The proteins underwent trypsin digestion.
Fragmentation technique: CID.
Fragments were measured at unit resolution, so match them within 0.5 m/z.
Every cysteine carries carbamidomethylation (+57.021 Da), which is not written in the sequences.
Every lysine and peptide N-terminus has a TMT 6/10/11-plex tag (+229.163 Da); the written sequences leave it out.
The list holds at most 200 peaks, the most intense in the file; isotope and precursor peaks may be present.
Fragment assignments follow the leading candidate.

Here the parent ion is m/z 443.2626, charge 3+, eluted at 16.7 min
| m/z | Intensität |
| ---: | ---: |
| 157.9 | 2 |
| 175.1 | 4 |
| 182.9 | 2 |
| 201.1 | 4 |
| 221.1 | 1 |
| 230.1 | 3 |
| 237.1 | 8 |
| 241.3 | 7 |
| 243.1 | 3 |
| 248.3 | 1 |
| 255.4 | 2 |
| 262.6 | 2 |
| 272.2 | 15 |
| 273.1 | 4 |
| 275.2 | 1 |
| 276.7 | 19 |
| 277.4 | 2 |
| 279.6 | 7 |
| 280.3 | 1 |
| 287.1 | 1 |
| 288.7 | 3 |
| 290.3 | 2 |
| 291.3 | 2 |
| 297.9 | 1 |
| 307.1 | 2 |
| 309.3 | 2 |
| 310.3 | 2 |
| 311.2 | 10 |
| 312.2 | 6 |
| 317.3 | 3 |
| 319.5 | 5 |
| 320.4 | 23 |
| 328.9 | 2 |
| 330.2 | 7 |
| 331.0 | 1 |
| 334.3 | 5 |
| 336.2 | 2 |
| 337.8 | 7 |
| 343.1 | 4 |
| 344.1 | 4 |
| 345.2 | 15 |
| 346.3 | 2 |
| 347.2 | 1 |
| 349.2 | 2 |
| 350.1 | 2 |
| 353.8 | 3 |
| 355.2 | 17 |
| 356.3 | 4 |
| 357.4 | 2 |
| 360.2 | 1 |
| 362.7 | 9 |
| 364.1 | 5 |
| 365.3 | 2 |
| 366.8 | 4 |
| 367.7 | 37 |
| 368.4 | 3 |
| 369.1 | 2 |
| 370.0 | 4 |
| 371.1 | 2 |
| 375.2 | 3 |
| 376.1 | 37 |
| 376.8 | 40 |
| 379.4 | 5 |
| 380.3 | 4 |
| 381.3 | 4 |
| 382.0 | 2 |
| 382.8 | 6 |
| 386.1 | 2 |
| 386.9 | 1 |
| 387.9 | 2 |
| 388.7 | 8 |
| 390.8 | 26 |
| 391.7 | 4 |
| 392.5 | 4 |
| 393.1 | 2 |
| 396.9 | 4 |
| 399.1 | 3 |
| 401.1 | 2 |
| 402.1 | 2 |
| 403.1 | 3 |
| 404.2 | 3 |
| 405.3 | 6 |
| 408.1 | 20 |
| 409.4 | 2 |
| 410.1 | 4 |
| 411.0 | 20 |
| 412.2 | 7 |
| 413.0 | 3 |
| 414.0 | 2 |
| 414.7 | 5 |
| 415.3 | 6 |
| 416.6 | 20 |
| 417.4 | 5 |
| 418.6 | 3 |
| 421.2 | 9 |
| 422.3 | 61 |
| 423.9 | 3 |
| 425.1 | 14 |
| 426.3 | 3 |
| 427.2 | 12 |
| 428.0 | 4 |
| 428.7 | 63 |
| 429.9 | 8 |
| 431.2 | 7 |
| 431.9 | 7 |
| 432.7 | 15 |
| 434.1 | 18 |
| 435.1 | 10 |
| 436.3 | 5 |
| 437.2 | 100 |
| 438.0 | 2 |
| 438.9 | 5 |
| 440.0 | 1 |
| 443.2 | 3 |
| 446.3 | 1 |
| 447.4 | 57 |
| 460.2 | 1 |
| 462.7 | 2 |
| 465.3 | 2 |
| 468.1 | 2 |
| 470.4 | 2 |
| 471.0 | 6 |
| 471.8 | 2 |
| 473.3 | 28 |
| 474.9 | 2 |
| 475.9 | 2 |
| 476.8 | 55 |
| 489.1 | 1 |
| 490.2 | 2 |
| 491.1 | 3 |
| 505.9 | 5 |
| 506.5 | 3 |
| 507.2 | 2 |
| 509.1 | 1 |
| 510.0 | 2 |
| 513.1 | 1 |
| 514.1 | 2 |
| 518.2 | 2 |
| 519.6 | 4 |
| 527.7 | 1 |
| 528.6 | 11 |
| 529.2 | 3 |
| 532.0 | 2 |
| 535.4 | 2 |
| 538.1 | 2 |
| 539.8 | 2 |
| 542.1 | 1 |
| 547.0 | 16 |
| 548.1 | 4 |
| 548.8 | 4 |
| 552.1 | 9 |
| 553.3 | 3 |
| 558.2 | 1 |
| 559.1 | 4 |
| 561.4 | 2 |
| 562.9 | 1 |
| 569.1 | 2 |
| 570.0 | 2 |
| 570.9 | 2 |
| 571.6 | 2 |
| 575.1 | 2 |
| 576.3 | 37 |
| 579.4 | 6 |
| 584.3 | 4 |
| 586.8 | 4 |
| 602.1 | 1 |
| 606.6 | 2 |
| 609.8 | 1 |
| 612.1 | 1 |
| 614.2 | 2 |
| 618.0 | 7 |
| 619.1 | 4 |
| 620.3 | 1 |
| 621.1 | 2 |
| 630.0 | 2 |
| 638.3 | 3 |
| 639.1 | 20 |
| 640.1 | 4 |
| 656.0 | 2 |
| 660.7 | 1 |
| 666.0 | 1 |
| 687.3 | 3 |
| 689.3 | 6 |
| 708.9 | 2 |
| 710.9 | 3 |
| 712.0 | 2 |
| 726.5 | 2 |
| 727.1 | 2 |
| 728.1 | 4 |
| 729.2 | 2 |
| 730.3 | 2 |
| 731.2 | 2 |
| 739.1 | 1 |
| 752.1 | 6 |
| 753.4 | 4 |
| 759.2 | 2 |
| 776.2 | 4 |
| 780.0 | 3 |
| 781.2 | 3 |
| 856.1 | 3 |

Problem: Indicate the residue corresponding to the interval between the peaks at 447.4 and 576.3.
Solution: The two peaks differ by 128.9; this matches glutamate (E), residue mass 129.0.

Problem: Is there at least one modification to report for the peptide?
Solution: No modifications to list.

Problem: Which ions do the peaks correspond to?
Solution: y1 +K (376.1); y2 +A (447.4); y3 +E (576.3); y4^2+ +L (345.2); b3 +HNA (552.1); b3^2+ (276.7); b4 +S (639.1); b4^2+ (320.4); b5^2+ +L (376.8); b7^2+ +EA (476.8); b4-18^2+ (311.2); b5-18^2+ (367.7); b6-17^2+ or b6-18^2+ (432.7); prec-18^3+ (437.2); b3 13C (553.3); b4 13C (640.1)

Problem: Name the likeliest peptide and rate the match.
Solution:
  HNASLEAK, probability 0.99

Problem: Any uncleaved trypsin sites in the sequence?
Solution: There are none.